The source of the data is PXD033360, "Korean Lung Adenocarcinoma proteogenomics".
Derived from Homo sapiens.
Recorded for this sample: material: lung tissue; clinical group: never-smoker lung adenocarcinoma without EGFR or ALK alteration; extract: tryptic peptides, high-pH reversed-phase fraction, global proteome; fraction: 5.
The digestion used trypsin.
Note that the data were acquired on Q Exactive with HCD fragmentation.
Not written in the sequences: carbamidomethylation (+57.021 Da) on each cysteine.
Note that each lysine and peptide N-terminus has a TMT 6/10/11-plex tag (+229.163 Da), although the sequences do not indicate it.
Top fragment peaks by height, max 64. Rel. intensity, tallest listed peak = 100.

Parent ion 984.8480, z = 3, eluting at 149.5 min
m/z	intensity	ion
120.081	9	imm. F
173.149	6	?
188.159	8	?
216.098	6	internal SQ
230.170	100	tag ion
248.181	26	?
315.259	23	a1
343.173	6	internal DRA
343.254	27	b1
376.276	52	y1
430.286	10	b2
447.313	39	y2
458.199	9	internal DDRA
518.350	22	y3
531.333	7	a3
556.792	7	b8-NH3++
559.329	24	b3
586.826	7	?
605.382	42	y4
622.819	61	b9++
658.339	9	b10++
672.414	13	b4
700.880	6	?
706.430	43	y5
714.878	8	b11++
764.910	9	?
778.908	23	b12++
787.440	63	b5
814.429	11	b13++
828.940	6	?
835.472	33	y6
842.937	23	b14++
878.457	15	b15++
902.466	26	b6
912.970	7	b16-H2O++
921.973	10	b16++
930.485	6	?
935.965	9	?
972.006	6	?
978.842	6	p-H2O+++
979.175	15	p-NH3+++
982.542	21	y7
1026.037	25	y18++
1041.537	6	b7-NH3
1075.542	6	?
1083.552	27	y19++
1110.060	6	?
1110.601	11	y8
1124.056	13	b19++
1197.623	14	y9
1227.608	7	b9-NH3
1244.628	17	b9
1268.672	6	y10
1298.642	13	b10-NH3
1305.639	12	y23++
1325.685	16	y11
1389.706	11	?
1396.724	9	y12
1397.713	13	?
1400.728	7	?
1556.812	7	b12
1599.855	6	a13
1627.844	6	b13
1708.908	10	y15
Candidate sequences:
  LSELDDRADALQAGASQFETSAAK, 0.99
Modifications: only the fixed ones
Formula: C120[13C]8H208N32[15N]2O45
Theoretical neutral mass: 2951.5242 Da
Mass error: -0.7 ppm
Intensity explained: 88%
Order not shown by the fragments: R7-D9